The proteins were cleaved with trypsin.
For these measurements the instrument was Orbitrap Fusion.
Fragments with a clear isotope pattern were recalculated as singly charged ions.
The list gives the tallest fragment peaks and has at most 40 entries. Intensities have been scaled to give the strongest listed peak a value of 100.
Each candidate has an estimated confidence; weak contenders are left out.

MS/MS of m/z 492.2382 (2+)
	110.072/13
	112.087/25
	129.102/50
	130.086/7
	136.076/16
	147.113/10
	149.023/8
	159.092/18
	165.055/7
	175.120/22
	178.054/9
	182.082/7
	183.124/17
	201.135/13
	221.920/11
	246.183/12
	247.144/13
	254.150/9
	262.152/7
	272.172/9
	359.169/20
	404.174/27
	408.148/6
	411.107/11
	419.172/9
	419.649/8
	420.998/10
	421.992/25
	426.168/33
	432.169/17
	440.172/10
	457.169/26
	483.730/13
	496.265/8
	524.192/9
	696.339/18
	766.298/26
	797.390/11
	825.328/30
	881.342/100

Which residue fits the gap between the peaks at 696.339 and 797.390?
Taking the difference yields 101.051, in agreement with threonine (T), residue mass 101.048.

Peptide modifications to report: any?
Nope.

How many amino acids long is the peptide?
It has 8 residues.

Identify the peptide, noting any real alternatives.
WTAEHSPR
Estimated confidence: 99%

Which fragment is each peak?
110.072 imm H
112.087 imm R-NH3
159.092 imm W
175.120 y1
272.172 y2
359.169 b3
483.730 precursor-NH3++
496.265 y4
696.339 y6
797.390 y7

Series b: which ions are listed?
b3.

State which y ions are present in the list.
y1, y2, y4, y6 and y7.

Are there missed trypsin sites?
Zero.